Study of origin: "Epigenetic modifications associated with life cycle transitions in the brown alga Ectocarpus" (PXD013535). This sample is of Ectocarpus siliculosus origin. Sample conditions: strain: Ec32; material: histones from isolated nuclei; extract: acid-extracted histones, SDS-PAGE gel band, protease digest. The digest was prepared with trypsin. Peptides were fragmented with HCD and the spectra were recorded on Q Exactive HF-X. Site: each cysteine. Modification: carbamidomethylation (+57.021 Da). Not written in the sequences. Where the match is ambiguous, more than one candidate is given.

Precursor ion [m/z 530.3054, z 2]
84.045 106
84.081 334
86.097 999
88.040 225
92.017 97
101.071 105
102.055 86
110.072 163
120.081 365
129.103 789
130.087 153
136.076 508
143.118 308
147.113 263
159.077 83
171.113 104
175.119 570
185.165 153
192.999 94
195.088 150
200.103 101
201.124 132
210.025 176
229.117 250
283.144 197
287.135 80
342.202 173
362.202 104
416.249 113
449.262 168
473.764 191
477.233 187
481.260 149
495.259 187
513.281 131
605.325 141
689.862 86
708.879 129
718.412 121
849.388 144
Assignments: 86.097 imm. L/I, 129.103 y(1)-18, 84.081 imm. K-17, 147.113 y(1), 229.117 b(2), 88.040 imm. D, 473.764 y(8)^2+, 477.233 y(4), 342.202 b(3), 130.087 y(1)-17, 605.325 y(5), 201.124 a(2), 718.412 y(6), 416.249 y(7)^2+, 84.045 imm. Q-17, 101.071 imm. Q, 362.202 y(3)
Peptide: IDILKDSQK
Chance of being right: 99%
Other candidates: -
Mods: none
Error: -0.9 ppm
Backbone bonds with an ion: 7 of 8
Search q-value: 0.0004
Species: Ectocarpus siliculosus
Observed mass: 1058.596 Da